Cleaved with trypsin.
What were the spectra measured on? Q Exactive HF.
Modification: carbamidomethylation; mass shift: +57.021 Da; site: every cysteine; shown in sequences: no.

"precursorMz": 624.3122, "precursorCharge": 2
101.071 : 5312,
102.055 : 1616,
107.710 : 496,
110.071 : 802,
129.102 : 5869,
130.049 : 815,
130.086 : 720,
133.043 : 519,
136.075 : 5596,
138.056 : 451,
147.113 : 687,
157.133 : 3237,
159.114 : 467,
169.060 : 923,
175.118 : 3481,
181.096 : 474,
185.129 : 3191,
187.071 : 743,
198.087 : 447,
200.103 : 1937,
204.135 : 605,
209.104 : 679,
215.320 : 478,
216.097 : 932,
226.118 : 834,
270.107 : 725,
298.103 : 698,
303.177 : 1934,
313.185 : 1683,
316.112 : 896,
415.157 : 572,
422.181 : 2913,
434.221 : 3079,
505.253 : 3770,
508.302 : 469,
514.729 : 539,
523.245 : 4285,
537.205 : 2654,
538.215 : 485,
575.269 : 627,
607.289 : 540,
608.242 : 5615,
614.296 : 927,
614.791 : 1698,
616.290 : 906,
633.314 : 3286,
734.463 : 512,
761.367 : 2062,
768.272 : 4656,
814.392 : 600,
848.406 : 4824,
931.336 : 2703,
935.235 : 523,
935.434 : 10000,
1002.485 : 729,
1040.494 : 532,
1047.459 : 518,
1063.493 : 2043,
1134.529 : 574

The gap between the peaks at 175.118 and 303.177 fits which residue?
Gap: 128.059 | Match: glutamine (Q) | Residue mass: 128.059

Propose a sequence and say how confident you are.
LAQSSQQAMQR
Certainty: 99%
Close rivals: none found

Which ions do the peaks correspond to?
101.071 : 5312 [imm Q],
102.055 : 1616 [?],
107.710 : 496 [?],
110.071 : 802 [?],
129.102 : 5869 [?],
130.049 : 815 [?],
130.086 : 720 [?],
133.043 : 519 [?],
136.075 : 5596 [?],
138.056 : 451 [?],
147.113 : 687 [?],
157.133 : 3237 [a2],
159.114 : 467 [?],
169.060 : 923 [?],
175.118 : 3481 [y1],
181.096 : 474 [?],
185.129 : 3191 [b2],
187.071 : 743 [?],
198.087 : 447 [int(QS-H2O)],
200.103 : 1937 [int(AQ)],
204.135 : 605 [?],
209.104 : 679 [?],
215.320 : 478 [?],
216.097 : 932 [int(QS)],
226.118 : 834 [?],
270.107 : 725 [?],
298.103 : 698 [?],
303.177 : 1934 [y2],
313.185 : 1683 [b3],
316.112 : 896 [?],
415.157 : 572 [?],
422.181 : 2913 [?],
434.221 : 3079 [y3],
505.253 : 3770 [y4],
508.302 : 469 [?],
514.729 : 539 [?],
523.245 : 4285 [y9-H2O++],
537.205 : 2654 [?],
538.215 : 485 [?],
575.269 : 627 [?],
607.289 : 540 [?],
608.242 : 5615 [?],
614.296 : 927 [?],
614.791 : 1698 [?],
616.290 : 906 [y5-NH3],
633.314 : 3286 [y5],
734.463 : 512 [?],
761.367 : 2062 [y6],
768.272 : 4656 [?],
814.392 : 600 [b8],
848.406 : 4824 [y7],
931.336 : 2703 [?],
935.235 : 523 [?],
935.434 : 10000 [y8],
1002.485 : 729 [?],
1040.494 : 532 [?],
1047.459 : 518 [?],
1063.493 : 2043 [y9],
1134.529 : 574 [y10]

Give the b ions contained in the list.
b2, b3 and b8.

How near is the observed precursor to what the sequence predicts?
That is an error of +0.8 ppm, since the calculated m/z is 624.3117.

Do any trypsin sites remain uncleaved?
Zero.

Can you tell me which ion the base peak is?
m/z 935.434 is assigned as y8, that is, the last 8 residues (SSQQAMQR), charge 1+.